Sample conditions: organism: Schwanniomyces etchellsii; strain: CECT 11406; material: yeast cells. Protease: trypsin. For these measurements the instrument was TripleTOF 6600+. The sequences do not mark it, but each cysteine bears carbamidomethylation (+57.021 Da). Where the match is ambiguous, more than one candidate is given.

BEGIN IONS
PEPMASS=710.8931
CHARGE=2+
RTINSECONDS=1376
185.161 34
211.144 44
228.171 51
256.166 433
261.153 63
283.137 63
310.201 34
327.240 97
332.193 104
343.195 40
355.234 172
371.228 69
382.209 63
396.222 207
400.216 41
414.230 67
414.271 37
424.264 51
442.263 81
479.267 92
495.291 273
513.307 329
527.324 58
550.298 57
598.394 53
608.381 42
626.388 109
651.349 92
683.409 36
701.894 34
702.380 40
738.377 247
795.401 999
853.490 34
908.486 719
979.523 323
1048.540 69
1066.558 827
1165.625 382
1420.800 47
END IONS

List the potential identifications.
AAIVSAIGSTAFAGGK
Chance of being right: 99%

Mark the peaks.
228.171 (a(3)); 256.166 (b(3)); 261.153 (y(3)); 327.240 (a(4)); 332.193 (y(4)); 355.234 (b(4)); 371.228 (internal AIVS); 414.271 (a(5)); 442.263 (b(5)); 479.267 (y(5)); 495.291 (b(6)-H2O); 513.307 (b(6)); 550.298 (y(6)); 598.394 (a(7)); 608.381 (b(7)-H2O); 626.388 (b(7)); 651.349 (y(7)); 683.409 (b(8)); 701.894 (precursor-H2O++); 702.380 (precursor-NH3++); 738.377 (y(8)); 795.401 (y(9)); 853.490 (b(10)-H2O); 908.486 (y(10)); 979.523 (y(11)); 1048.540 (y(12)-H2O); 1066.558 (y(12)); 1165.625 (y(13))

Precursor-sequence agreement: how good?
Since the calculated m/z is 710.8934, the error works out to -0.4 ppm.